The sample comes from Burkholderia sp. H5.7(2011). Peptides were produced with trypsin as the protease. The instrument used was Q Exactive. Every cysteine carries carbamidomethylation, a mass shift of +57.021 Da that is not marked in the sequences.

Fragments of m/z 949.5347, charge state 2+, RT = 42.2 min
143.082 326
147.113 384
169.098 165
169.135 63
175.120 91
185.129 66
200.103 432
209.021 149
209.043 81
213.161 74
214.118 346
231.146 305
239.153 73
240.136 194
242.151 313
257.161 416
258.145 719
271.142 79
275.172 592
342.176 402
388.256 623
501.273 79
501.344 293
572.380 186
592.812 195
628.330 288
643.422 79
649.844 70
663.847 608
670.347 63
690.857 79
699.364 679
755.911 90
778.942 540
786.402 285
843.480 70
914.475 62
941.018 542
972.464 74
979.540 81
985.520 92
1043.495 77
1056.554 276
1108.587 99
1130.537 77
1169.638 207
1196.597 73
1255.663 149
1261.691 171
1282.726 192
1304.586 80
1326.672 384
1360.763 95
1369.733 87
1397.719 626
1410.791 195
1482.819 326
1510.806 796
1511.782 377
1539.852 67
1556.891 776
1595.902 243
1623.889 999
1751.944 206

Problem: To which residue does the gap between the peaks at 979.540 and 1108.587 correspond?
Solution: The distance between the peaks is 129.047, which fits the residue mass of glutamate (E), 129.043.

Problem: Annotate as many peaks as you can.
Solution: y1 +K = 147.113 | y2 +Q = 275.172 | y3 +L = 388.256 | y4 +L = 501.344 | y5 +A = 572.380 | y6 +A = 643.422 | y11 = 1261.691 | y12 +V = 1360.763 | b3 +VAA = 242.151 | b10 = 979.540 | b11 +E = 1108.587 | b12 +F = 1255.663 | b12(2+) = 628.330 | b13 +A = 1326.672 | b13(2+) = 663.847 | b14 +A = 1397.719 | b14(2+) = 699.364 | b15 +L = 1510.806 | b15(2+) = 755.911 | b16 +L = 1623.889 | b17 +Q = 1751.944 | y2-18 = 257.161 | y2-17 = 258.145 | b14-17(2+) = 690.857 | a14 = 1369.733 | a15 = 1482.819 | a16 = 1595.902 | precursor-17(2+) = 941.018 | internal-AA = 143.082 | internal-PA = 169.098 | internal-AL = 185.129 | internal-AQ = 200.103 | internal-AAQ = 271.142

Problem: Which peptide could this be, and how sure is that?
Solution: VAAQPAVARDEFAALLQK (99%)

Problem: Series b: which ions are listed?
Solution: b3, b10, b11, b12, b13, b14, b15, b16 and b17.

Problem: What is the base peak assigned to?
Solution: Ion: b16. m/z: 1623.889. Corresponds to the first 16 residues (VAAQPAVARDEFAALL), charge 1+.